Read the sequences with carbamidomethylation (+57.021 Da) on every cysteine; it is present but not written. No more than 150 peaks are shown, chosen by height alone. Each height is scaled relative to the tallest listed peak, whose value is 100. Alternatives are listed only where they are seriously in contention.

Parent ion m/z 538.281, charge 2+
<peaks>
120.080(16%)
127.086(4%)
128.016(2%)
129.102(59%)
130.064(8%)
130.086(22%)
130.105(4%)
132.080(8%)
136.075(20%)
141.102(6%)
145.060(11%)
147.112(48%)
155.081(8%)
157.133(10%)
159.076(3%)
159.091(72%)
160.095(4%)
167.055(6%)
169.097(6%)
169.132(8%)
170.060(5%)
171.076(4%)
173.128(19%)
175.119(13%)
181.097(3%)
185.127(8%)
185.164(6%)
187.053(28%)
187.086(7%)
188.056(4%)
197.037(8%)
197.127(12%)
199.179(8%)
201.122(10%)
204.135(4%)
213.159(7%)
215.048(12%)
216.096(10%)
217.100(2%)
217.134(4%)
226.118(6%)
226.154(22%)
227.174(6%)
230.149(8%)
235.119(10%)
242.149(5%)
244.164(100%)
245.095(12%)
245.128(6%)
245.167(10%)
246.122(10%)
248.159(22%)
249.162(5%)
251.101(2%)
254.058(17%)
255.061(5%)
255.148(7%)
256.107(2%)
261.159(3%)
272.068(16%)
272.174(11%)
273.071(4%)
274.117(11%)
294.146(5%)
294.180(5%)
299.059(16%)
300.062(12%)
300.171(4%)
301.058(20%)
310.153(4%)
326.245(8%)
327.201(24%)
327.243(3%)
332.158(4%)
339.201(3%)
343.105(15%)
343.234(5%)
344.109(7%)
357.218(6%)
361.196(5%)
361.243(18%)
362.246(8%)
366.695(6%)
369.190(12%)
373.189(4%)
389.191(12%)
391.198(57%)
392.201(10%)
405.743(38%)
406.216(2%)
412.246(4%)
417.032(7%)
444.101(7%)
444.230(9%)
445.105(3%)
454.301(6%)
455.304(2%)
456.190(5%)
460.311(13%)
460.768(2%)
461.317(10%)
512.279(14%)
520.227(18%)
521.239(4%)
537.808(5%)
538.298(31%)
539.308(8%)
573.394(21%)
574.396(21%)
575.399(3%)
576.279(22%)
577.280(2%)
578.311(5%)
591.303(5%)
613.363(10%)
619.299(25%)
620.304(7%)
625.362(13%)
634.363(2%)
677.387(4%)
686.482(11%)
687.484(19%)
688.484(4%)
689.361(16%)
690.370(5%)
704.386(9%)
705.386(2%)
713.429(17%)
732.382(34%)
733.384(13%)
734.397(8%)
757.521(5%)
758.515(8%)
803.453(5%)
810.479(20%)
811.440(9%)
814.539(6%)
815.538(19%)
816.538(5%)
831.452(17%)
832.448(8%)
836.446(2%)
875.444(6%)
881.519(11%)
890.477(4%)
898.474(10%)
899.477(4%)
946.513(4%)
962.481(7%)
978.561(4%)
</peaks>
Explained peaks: 129.102 y1-H2O | 130.086 y1-NH3 | 130.105 y1-H2O M+1 | 147.112 y1 | 159.091 imm(W) | 160.095 imm(W) M+1 | 173.128 a2 | 201.122 b2 | 230.149 y2-CH4SO | 294.146 y2 | 327.201 y3-CH4SO | 369.190 b3-H2O | 373.189 y3-H2O | 391.198 y3 | 392.201 y3 M+1 | 512.279 y5-CH4SO | 576.279 y5 | 577.280 y5 M+1 | 625.362 y6-CH4SO | 689.361 y6 | 690.370 y6 M+1 | 811.440 y7-CH4SO | 875.444 y7 | 898.474 y8-CH4SO | 899.477 y8-CH4SO M+1
Leading candidate: ISWLGQPM(ox)K [very high]
Elemental formula: C49H78N12O13S; Calculated monoisotopic mass: 1074.5532 Da; Share of listed intensity explained: 27%; Bonds covered: 6 of 8; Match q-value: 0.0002; Source protein: DNA (cytosine-5)-methyltransferase 1 (Dnmt1, P13864); Location: 734-742; Neutral mass: 1074.547 Da

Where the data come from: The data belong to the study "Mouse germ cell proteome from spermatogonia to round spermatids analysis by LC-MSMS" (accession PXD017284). The origin of the sample is Mus musculus. Conditions of this sample: material: male germ cells; fraction: fraction 5. The protein sample was treated with trypsin for digestion. The instrument was Q Exactive HF, and the fragmentation method was HCD.